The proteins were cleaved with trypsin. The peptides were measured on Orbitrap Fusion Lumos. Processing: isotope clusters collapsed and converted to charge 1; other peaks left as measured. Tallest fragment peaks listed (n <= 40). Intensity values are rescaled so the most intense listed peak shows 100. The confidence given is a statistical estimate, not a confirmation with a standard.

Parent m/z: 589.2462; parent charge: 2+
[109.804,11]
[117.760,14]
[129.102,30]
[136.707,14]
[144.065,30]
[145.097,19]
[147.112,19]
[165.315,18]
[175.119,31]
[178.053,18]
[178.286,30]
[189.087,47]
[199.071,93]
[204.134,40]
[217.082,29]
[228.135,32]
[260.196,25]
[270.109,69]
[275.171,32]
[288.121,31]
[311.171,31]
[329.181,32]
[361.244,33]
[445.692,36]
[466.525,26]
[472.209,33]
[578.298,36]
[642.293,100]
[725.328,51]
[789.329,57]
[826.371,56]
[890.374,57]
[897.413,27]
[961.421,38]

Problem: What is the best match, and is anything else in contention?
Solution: DTATM[Oxidation]GYM[Oxidation]AGK, 0.99

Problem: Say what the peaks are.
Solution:
129.102: y1-H2O
147.112: y1
189.087: a2
199.071: b2-H2O
204.134: y2
217.082: b2
270.109: b3-H2O
275.171: y3
288.121: b3
445.692: y8 2+
472.209: y9-H2O 2+
578.298: y6-CH4SO
642.293: y6
725.328: y7-CH4SO
789.329: y7
890.374: y8
897.413: y9-CH4SO
961.421: y9